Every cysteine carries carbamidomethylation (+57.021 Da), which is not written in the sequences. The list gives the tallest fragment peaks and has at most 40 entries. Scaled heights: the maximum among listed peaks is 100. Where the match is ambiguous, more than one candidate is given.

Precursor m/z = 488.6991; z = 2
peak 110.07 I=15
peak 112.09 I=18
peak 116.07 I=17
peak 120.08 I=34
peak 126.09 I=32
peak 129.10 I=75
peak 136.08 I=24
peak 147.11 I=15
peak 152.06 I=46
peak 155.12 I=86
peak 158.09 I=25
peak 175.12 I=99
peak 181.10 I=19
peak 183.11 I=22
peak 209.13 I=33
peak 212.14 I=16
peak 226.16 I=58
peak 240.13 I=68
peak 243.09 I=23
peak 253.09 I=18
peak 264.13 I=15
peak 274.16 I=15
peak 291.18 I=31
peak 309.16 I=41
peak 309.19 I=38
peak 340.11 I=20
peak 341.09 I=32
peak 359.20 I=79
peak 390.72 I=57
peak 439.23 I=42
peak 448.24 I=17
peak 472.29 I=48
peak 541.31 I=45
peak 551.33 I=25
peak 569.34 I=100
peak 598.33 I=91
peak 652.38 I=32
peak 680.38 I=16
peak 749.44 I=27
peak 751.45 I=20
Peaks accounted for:
- y1 +R, 175.12
- y3 +PS, 359.20
- y4 +L, 472.29
- y1-NH3, 158.09
- y5-H3PO4, 541.31
- y6-H3PO4, 598.33
- b2-H3PO4, 183.11
- b3-H3PO4, 240.13
- a2, 253.09
- immonium R-NH3, 112.09
Top candidate: S(ph)LGS(ph)LPSR (near certain, 99%)
Chemical formula: C34H63N11O18P2; Monoisotopic mass: 975.3828 Da; Precursor mass error: +0.9 ppm; Cleavages seen: 3 of 7; Observed mass: 975.384 Da; Residues the ladder does not order: S1-S4, P6-S7

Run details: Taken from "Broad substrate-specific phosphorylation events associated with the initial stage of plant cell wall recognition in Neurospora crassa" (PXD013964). The sample originates from Neurospora crassa. Conditions of this sample: strain: FGSC 2489; genotype: wild type; medium: Vogel's salts, pre-grown on 2% sucrose; treatment: cellobiose; dose: 0.5%; time: 2 minute; extract: IMAC phosphopeptide enrichment. Spectrometer: Q Exactive.